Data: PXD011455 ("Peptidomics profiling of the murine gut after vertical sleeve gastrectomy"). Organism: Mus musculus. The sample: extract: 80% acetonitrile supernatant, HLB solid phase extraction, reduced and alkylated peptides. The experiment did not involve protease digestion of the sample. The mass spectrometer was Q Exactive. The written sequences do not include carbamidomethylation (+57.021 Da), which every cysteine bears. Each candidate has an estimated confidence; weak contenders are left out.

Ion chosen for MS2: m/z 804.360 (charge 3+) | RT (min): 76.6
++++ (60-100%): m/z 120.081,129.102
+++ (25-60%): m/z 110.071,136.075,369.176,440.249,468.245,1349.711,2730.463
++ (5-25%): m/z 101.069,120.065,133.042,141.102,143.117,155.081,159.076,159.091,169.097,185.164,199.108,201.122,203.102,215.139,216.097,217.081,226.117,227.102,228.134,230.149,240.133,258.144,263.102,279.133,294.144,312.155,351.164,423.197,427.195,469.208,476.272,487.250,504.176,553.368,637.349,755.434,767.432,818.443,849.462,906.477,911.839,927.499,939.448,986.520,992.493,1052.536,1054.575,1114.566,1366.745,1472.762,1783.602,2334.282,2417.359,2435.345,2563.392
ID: (pyro)-QVTGVLDDCLCDIDSIDKFNT
Posterior probability: 90%
Mods: cyclisation to pyroglutamate on the N-terminus | Molecular formula: C101H159N25O39S2 | Theoretical neutral mass: 2410.0668 Da | Explained intensity: 30% | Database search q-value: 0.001 | Organism: Mus musculus | Precursor neutral mass: 2410.058 Da | Residues whose order the peaks leave open: Q1-T3, L6-D12, D14-N20
Explained peaks: 101.07 -> imm Q, 120.07 -> y1, 120.08 -> imm F, 133.04 -> imm C(cam), 216.10 -> y2-H2O, 217.08 -> y2-NH3, 240.13 -> int. VTG-H2O, 258.14 -> int. VTG, 294.14 -> b3-H2O, 312.16 -> b3, 351.16 -> b4-H2O, 369.18 -> b4, 440.25 -> a5, 468.25 -> b5, 504.18 -> int. LDDC, 939.45 -> y8, 1052.54 -> y9